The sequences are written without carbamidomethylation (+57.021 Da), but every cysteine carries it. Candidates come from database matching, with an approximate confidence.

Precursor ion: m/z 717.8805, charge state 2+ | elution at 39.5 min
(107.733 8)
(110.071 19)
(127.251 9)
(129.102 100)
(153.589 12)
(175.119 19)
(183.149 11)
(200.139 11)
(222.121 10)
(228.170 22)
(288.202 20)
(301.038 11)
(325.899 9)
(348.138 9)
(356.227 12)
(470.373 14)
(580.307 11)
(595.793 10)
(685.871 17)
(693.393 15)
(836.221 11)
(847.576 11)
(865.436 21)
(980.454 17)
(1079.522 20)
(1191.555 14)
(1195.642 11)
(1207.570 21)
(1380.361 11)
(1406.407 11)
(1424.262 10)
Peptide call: VKQVDGDLYEIR, very strong
Theoretical neutral mass: 1433.7514 Da
Error: -3.5 ppm
Matched intensity: 33%
Cleavages seen: 8 of 11
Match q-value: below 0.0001
Peak annotations:
(107.733 8) unassigned
(110.071 19) unassigned
(127.251 9) unassigned
(129.102 100) unassigned
(153.589 12) unassigned
(175.119 19) y(1)
(183.149 11) unassigned
(200.139 11) unassigned
(222.121 10) unassigned
(228.170 22) b(2)
(288.202 20) y(2)
(301.038 11) unassigned
(325.899 9) unassigned
(348.138 9) unassigned
(356.227 12) b(3)
(470.373 14) unassigned
(580.307 11) y(4)
(595.793 10) y(10)-NH3++
(685.871 17) unassigned
(693.393 15) y(5)
(836.221 11) unassigned
(847.576 11) unassigned
(865.436 21) y(7)
(980.454 17) y(8)
(1079.522 20) y(9)
(1191.555 14) unassigned
(1195.642 11) unassigned
(1207.570 21) unassigned
(1380.361 11) unassigned
(1406.407 11) unassigned
(1424.262 10) unassigned

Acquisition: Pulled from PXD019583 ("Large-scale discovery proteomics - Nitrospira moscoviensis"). Sampled organism(s): Nitrospira moscoviensis. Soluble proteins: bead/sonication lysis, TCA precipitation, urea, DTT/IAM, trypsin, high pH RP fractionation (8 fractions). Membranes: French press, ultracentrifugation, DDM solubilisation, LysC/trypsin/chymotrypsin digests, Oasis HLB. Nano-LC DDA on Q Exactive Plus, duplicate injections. Sample details: run type: fraction series; strain: M-1; genome: NZ_CP011801.1; material: cells; medium: NOB mineral salts medium with nitrite; setting: membrane bioreactor, steady state; extract: soluble protein fraction, high pH reversed-phase fractionated; fraction: high pH fraction 8. Peptides were produced with trypsin as the protease.